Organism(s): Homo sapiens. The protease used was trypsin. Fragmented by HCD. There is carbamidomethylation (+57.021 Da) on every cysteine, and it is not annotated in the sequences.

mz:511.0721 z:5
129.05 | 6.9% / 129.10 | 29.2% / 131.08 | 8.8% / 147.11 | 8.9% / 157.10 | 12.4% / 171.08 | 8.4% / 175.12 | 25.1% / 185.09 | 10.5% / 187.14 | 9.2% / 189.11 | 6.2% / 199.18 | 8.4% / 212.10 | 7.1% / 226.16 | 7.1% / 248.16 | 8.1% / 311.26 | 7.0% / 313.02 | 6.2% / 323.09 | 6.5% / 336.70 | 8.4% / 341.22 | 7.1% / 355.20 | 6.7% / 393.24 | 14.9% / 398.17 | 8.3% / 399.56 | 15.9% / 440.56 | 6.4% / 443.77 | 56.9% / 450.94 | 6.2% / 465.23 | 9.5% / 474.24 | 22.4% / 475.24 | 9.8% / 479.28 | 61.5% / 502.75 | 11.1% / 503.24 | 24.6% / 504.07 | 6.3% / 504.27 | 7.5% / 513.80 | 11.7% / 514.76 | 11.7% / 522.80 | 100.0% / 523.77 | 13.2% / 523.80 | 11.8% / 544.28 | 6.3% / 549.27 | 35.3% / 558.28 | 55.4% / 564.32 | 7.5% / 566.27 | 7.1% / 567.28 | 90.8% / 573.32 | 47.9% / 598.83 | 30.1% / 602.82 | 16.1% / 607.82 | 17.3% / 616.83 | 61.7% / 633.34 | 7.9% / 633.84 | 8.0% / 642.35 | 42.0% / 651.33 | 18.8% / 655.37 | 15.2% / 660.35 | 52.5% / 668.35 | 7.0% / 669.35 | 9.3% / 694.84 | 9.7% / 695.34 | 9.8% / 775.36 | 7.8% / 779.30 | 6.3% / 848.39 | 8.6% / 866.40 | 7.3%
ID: SPKSAGSRTSSSVSSTSATINGGLRR
Estimated confidence: confident
Next best: n/a
PTMs: none; Molecular formula: C101H179N37O40; Calculated monoisotopic mass: 2550.3110 Da; Error: +5.1 ppm; Matched intensity: 56%
Fragment ions:
  175.12 y1+
  336.70 y6++
  393.24 y7++
  443.77 y8++
  479.28 y9++
  522.80 y10++
  573.32 y11++
  660.35 y13++
  185.09 b2+
  157.10 b3++
  523.77 b11++
  567.28 b12++
  440.56 b14+++
  655.37 y6-NH3+
  513.80 y10-H2O++
  564.32 y11-H2O++
  514.76 b11-H2O++
  558.28 b12-H2O++
  607.82 b13-H2O++
  651.33 b14-H2O++
  694.84 b15-H2O++
  226.16 internal PK
  695.34 b15-H2O++ iso1